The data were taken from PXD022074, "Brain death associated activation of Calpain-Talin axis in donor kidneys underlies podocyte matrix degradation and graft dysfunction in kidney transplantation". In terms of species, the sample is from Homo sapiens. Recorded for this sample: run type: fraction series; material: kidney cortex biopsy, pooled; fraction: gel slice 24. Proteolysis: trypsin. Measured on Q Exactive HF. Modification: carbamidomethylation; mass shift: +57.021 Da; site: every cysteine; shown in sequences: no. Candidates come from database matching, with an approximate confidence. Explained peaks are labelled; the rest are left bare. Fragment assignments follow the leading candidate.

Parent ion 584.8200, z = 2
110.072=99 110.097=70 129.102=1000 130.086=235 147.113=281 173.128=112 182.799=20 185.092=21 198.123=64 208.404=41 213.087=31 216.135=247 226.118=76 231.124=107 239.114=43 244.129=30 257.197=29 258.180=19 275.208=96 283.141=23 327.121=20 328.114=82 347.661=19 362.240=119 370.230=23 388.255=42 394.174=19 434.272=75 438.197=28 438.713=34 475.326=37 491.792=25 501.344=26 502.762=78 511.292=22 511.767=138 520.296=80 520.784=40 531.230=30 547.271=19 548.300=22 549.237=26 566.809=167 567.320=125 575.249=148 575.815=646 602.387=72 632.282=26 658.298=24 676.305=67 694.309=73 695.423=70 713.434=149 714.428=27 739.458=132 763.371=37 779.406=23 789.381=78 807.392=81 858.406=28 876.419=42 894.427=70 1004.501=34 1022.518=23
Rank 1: none found
Neutral mass: 1167.625 Da